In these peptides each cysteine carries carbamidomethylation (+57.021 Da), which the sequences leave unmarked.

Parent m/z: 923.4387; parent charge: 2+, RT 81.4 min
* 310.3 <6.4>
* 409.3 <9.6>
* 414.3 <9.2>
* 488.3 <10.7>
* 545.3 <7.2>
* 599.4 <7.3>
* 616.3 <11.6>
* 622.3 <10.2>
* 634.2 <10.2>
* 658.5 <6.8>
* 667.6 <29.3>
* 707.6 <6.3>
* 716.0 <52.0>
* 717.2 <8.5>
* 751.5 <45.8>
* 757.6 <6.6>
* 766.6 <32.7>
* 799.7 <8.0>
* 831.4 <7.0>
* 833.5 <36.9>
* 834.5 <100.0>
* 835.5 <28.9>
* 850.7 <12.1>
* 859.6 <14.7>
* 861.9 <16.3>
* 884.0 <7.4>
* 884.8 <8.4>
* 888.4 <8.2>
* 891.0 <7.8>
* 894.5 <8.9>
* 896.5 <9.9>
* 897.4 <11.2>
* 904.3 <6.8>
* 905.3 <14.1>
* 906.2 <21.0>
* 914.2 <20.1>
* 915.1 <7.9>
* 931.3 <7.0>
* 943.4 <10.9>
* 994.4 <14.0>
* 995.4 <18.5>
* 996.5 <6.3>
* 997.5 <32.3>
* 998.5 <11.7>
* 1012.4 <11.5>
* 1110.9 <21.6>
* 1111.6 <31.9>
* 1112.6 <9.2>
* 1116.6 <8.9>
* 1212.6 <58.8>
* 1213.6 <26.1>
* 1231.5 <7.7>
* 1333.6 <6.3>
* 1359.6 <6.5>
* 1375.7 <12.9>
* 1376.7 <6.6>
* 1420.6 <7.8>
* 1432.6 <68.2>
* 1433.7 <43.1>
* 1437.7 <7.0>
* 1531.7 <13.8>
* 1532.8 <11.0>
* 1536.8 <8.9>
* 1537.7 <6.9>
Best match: GAN(+0.98)AVGYTNYPDNVVYK
Estimated confidence: 0.95
Calculated monoisotopic mass: 1844.8581 Da | Mass error: +2.6 ppm | Intensity explained: 59% | Bonds covered: 11 of 16 | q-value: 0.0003
Ions assigned:
* 310.3 <6.4> (y2)
* 409.3 <9.6> (y3)
* 414.3 <9.2> (b5)
* 488.3 <10.7> (?)
* 545.3 <7.2> (?)
* 599.4 <7.3> (?)
* 616.3 <11.6> (b7-H2O)
* 622.3 <10.2> (y5)
* 634.2 <10.2> (b7)
* 658.5 <6.8> (?)
* 667.6 <29.3> (?)
* 707.6 <6.3> (?)
* 716.0 <52.0> (?)
* 717.2 <8.5> (?)
* 751.5 <45.8> (?)
* 757.6 <6.6> (?)
* 766.6 <32.7> (y13^2)
* 799.7 <8.0> (?)
* 831.4 <7.0> (b9-H2O)
* 833.5 <36.9> (?)
* 834.5 <100.0> (y7)
* 835.5 <28.9> (y7 M+1)
* 850.7 <12.1> (?)
* 859.6 <14.7> (y15^2)
* 861.9 <16.3> (?)
* 884.0 <7.4> (?)
* 884.8 <8.4> (?)
* 888.4 <8.2> (?)
* 891.0 <7.8> (?)
* 894.5 <8.9> (?)
* 896.5 <9.9> (?)
* 897.4 <11.2> (?)
* 904.3 <6.8> (?)
* 905.3 <14.1> (?)
* 906.2 <21.0> (?)
* 914.2 <20.1> (?)
* 915.1 <7.9> (?)
* 931.3 <7.0> (?)
* 943.4 <10.9> (?)
* 994.4 <14.0> (b10-H2O)
* 995.4 <18.5> (b10-NH3)
* 996.5 <6.3> (b10-NH3 M+1)
* 997.5 <32.3> (y8)
* 998.5 <11.7> (y8 M+1)
* 1012.4 <11.5> (b10)
* 1110.9 <21.6> (?)
* 1111.6 <31.9> (y9)
* 1112.6 <9.2> (y9 M+1)
* 1116.6 <8.9> (?)
* 1212.6 <58.8> (y10)
* 1213.6 <26.1> (y10 M+1)
* 1231.5 <7.7> (?)
* 1333.6 <6.3> (?)
* 1359.6 <6.5> (?)
* 1375.7 <12.9> (y11)
* 1376.7 <6.6> (y11 M+1)
* 1420.6 <7.8> (b14-NH3)
* 1432.6 <68.2> (y12)
* 1433.7 <43.1> (y12 M+1)
* 1437.7 <7.0> (b14)
* 1531.7 <13.8> (y13)
* 1532.8 <11.0> (y13 M+1)
* 1536.8 <8.9> (b15)
* 1537.7 <6.9> (b15 M+1)

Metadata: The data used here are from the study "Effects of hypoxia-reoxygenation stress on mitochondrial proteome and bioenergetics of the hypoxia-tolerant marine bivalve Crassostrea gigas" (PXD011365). Sample source (organism): Magallana gigas. Sample conditions: material: gill mitochondria; extract: phosphoprotein-enriched mitochondrial proteins. Enzymatic digestion was performed using trypsin. Spectra were acquired by CID fragmentation. Fragment masses are of low resolution, good to about 0.5 m/z.